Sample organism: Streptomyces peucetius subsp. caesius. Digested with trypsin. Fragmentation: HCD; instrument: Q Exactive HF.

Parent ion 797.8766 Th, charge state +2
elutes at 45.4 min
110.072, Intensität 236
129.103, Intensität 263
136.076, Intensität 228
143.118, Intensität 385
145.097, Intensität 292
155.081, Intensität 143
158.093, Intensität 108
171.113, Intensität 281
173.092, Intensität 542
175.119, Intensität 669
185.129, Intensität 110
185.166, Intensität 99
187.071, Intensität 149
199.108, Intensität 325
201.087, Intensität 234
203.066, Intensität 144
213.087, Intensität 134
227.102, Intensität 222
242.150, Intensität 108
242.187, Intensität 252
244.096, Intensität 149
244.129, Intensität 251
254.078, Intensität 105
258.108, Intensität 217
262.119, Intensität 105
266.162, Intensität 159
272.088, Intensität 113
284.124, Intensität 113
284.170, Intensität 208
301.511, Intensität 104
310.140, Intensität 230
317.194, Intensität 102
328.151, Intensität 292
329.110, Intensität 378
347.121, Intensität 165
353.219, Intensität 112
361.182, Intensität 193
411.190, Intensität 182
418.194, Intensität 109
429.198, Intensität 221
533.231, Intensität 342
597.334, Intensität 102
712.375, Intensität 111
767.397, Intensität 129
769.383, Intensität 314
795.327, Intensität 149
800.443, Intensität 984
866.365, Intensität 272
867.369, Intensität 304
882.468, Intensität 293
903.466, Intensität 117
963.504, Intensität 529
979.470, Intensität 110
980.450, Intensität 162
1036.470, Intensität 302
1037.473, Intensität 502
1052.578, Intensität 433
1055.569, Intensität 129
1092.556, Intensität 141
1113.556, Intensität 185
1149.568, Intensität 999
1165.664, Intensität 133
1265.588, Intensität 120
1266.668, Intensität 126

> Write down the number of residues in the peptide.
It contains 15 residues.

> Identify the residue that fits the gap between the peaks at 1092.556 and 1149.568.
It works out to 57.012, which fits glycine (G) (residue mass 57.021).

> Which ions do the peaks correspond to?
immonium Y: 136.076
y1-NH3: 158.093
y1: 175.119
b2: 203.066
int(SGV): 244.129
b3-H2O: 272.088
y3: 317.194
b4-H2O: 329.110
b4: 347.121
y7: 800.443
y8: 963.504
y9: 1092.556
y10: 1149.568

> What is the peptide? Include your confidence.
#1 DSSGVGEYPVTWAAR (very strong, 99%)